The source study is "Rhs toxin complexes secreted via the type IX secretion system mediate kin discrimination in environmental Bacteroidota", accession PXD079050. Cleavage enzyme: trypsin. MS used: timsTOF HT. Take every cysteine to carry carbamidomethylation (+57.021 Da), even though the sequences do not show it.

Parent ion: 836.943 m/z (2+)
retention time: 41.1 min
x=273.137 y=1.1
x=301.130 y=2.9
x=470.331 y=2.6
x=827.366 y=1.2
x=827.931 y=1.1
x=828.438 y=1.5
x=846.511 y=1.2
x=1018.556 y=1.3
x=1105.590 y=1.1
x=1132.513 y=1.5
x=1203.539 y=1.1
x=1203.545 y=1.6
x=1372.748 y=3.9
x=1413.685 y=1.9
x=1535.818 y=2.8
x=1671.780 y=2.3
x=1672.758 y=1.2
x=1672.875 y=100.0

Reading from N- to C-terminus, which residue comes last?
Lysine, K.

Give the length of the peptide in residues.
The peptide is 16 residues long.

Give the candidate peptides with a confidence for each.
HYGPLSGDTFGAPIIK
Confidence: 99%

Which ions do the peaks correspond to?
[(470.331, "y4"), (846.511, "y8"), (1018.556, "y10"), (1105.590, "y11"), (1372.748, "y14"), (1535.818, "y15"), (301.130, "b2"), (827.366, "b8"), (1132.513, "b11"), (1203.545, "b12"), (1413.685, "b14"), (273.137, "a2"), (827.931, "p-H2O++"), (828.438, "p-NH3++"), (1672.875, "p")]

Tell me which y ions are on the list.
y4, y8, y10, y11, y14 and y15.

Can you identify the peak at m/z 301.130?
The identity of the m/z 301.130 peak is b2: the first 2 residues (HY), charge 1+.

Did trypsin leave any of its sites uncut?
No site was missed.